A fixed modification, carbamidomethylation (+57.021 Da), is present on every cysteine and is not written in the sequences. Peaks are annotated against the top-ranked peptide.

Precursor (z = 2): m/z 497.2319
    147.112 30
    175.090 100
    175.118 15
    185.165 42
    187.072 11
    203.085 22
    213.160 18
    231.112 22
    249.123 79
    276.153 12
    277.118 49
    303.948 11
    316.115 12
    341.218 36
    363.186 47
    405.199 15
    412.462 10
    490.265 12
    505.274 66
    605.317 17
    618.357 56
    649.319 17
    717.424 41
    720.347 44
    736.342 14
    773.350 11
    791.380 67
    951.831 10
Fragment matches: y_1+ at 147.112, y_2+ at 276.153, y_3+ at 363.186, y_5+ at 605.317, y_6+ at 720.347, y_7+ at 791.380, b_2+ at 203.085, a_2+ at 175.090, int. ADE at 316.115
Candidate peptides:
1) AMADELSEK: 99%
Modified residues: none | Theoretical neutral mass: 992.4485 Da | Share of listed intensity explained: 40% | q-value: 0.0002 | Protein match: Caveolin-1 (CAV1, Q03135) | Neutral mass: 992.449 Da | Stretches of unproven order: A1-M2, E5-L6

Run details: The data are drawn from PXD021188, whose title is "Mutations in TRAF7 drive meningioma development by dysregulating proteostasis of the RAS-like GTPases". The material is from Homo sapiens. Sample conditions: material: primary meningeal cells; extract: tryptic digest, total proteome. Proteolytic enzyme: trypsin. Note that the instrument was Q Exactive HF.